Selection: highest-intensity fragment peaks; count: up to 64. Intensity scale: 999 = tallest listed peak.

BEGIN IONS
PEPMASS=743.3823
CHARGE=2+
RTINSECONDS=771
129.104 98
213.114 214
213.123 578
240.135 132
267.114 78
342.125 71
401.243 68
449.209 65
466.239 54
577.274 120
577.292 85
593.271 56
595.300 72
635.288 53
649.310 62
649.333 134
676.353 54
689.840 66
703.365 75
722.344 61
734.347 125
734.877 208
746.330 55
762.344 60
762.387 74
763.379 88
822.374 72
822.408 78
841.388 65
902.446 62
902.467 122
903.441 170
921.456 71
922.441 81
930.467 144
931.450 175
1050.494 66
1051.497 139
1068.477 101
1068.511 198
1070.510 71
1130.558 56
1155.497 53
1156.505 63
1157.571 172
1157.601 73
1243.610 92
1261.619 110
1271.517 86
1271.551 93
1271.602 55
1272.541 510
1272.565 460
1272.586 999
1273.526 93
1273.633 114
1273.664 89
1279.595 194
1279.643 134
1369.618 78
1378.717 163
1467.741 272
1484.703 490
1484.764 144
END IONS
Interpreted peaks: 734.877 is prec-NH3^2 | 1068.511 is b10 | 1157.571 is y11 | 1378.717 is b13-H2O | 1051.497 is b10-NH3 | 1279.643 is b12-H2O | 649.333 is b12^2 | 734.347 is prec-H2O^2 | 577.274 is b5-H2O | 922.441 is b9-NH3 | 595.300 is b5 | 822.374 is b8-H2O | 921.456 is b9-H2O | 401.243 is y4-NH3 | 689.840 is b13-H2O^2 | 1050.494 is b10-H2O | 449.209 is b4-NH3 | 722.344 is b7-NH3 | 466.239 is b4 | 635.288 is b6-NH3
Leading candidate: QVTHEGSTVEKTVA, 90%
Chemical formula: C62H104N18O24
Monoisotopic mass: 1484.7471 Da
Error: +2.0 ppm
Intensity explained: 24%
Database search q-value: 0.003
Stretches of unproven order: Q1-T3, G6-E10, K11-T12, V13-A14

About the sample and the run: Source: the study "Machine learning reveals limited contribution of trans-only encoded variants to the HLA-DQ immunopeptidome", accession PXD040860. Taxonomy: Homo sapiens. The sample: run type: fraction series; strain: IHW09043; material: HLA-homozygous B lymphoblastoid cells; medium: RPMI with 15% fetal bovine serum and sodium pyruvate; extract: HLA-DQ-bound peptides (SPVL3 antibody affinity eluate); fraction: RP-HPLC fraction 15. No digest: the peptides were measured without adding a protease. Run on TripleTOF 5600.